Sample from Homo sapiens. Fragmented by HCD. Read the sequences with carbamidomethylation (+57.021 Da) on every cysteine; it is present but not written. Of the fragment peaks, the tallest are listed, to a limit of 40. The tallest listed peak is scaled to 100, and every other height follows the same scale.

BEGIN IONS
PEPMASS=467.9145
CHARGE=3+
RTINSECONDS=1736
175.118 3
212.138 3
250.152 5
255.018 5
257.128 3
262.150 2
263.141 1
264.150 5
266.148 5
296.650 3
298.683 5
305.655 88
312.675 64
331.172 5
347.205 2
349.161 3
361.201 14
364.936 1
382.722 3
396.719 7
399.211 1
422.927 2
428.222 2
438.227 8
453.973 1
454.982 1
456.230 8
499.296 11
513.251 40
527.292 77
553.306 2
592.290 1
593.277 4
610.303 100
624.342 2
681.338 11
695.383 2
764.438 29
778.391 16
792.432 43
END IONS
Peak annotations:
175.118 → y1
262.150 → y2
399.211 → y3
456.230 → y4
513.251 → y5
257.128 → y5++
610.303 → y6
305.655 → y6++
681.338 → y7
778.391 → y8
438.227 → y9++
331.172 → b3
428.222 → b4
527.292 → b5
264.150 → b5++
624.342 → b6
312.675 → b6++
361.201 → b7++
792.432 → b8
396.719 → b8++
592.290 → y6-H2O
593.277 → y6-NH3
296.650 → y6-H2O++
499.296 → a5
764.438 → a8
266.148 → internal-PPA
349.161 → internal-PGGH
Peptide: SSRPVPPAPGGHSR (confidence 99%)
Modified residues: none; Molecular formula: C59H96N22O18; Cleavages seen: 11 of 13; Taxon: Homo sapiens